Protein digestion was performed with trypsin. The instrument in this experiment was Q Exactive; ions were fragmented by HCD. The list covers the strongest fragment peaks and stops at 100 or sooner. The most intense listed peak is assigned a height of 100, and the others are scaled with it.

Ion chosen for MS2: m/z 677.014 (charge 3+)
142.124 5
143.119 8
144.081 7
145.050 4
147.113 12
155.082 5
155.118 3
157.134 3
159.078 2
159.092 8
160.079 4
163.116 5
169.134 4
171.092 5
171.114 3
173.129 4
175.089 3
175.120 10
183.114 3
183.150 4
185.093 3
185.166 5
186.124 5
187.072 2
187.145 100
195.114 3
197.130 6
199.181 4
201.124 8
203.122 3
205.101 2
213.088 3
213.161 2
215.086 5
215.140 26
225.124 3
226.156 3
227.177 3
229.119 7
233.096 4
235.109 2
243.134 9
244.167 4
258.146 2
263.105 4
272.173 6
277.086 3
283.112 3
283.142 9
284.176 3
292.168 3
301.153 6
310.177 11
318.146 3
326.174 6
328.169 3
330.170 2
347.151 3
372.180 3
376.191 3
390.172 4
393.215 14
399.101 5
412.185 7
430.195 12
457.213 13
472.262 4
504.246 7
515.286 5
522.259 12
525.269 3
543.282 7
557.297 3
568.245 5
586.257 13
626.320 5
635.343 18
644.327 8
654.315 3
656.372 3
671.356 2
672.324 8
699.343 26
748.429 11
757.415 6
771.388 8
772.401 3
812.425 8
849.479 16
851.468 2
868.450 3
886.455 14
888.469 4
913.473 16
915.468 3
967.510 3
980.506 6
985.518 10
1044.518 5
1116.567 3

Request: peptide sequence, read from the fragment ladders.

Since the precursor at m/z 677.014 has charge 3+, its neutral mass is 2028.020 Da.

The y ions, taken from the C-terminus, build up from water plus a proton (19.018):
y1 147.113: +128.095 = K
y2 310.177: +163.064 = Y
y3 457.213: +147.036 = M(+15.99)
y4 586.257: +129.044 = E
y5 699.343: +113.086 = L/I
y6 812.425: +113.082 = L/I
y7 913.473: +101.048 = T
y8 1044.518: +131.045 = M
End of the y ladder to MH+: 984.51 = an unassigned stretch

The b series is read from the N-terminus and starts from a proton (1.007):
b2 215.140: +214.133 = a gap that fits L/I + T (order open)
b3 330.170: +115.030 = D
b5 515.286: +185.116 = a gap that fits G + K (order open)
b6 644.327: +129.041 = E
b7 757.415: +113.088 = L/I
b8 886.455: +129.040 = E
b9 985.518: +99.063 = V
b10 1116.567: +131.049 = M

Sequence with mass gaps: {214.133}D{185.116}ELEVMTLLEM[Oxidation]YK. Read L as L or I.

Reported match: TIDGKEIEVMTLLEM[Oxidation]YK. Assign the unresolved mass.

The gap of 214.133 is TI, calculated 214.132.
The gap of 185.116 is GK, calculated 185.116.
Peptide mass: 2028.016 Da (calculated).

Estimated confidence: 99%
Assignments: 147.113 (y1), 186.124 (int. GK), 187.145 (a2), 197.130 (b2-H2O), 199.181 (int. LL-CO), 201.124 (int. ID-CO), 205.101 (int. MT-CO), 215.086 (int. MT-H2O), 215.140 (b2), 225.124 (int. EI-H2O), 227.177 (int. LL), 229.119 (int. ID), 233.096 (int. MT), 243.134 (int. EI), 258.146 (b5²⁺), 277.086 (int. EM[Oxidation]), 292.168 (y2-H2O), 301.153 (int. DGK), 310.177 (y2), 330.170 (b3), 372.180 (int. EIE), 390.172 (int. LEM[Oxidation]), 393.215 (y3-CH4SO), 430.195 (int. DGKE), 457.213 (y3), 515.286 (b5), 522.259 (y4-CH4SO), 568.245 (y4-H2O), 586.257 (y4), 626.320 (b6-H2O), 635.343 (y5-CH4SO), 644.327 (b6), 699.343 (y5), 748.429 (y6-CH4SO), 757.415 (b7), 812.425 (y6), 849.479 (y7-CH4SO), 868.450 (b8-H2O), 886.455 (b8), 913.473 (y7), 967.510 (b9-H2O), 985.518 (b9), 1044.518 (y8), 1116.567 (b10)